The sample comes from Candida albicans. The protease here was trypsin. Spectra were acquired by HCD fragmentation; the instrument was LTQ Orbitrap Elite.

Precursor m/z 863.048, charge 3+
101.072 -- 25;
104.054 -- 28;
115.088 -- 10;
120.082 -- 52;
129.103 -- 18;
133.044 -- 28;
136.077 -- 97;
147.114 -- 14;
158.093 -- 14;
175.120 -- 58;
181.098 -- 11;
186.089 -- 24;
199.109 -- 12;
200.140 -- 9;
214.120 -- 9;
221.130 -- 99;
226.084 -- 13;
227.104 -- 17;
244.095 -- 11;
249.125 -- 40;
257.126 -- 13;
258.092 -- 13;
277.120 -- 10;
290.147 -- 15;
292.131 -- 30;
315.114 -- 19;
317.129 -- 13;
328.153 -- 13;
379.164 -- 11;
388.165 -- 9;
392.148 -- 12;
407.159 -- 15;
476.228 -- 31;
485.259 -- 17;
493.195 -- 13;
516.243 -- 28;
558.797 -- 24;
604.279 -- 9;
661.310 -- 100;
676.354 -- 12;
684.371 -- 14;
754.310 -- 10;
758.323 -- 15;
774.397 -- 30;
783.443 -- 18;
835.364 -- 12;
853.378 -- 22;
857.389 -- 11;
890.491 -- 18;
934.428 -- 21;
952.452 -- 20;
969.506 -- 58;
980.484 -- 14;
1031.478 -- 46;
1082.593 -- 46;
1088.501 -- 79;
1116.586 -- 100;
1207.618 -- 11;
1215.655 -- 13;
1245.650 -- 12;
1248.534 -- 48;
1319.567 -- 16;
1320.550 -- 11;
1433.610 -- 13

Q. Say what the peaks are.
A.
- 101.072: imm(Q)
- 104.054: imm(M)
- 120.082: imm(F)
- 133.044: imm(C(cam))
- 158.093: y1-NH3
- 175.120: y1
- 186.089: int AN
- 214.120: int GGV
- 221.130: a2
- 249.125: b2
- 257.126: int ANA
- 258.092: int PC[Carbamidomethyl]
- 277.120: int FE
- 290.147: y2
- 315.114: int C[Carbamidomethyl]GP
- 317.129: int MAN
- 388.165: int MANA
- 392.148: int FED
- 476.228: y3
- 493.195: b4
- 516.243: y8²⁺
- 661.310: y5
- 754.310: b7
- 774.397: y6
- 835.364: b8-H2O
- 853.378: b8
- 934.428: y7
- 952.452: b9
- 1031.478: y8
- 1088.501: y9
- 1248.534: y10
- 1319.567: y11
- 1433.610: y12

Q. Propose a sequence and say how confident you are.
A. {"TFEDFGGVVMANAC[Carbamidomethyl]GPC[Carbamidomethyl]IGQWDR": "99%"}

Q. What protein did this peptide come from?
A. Aconitate hydratase, mitochondrial (ACO1, P82611), residues 433 to 455.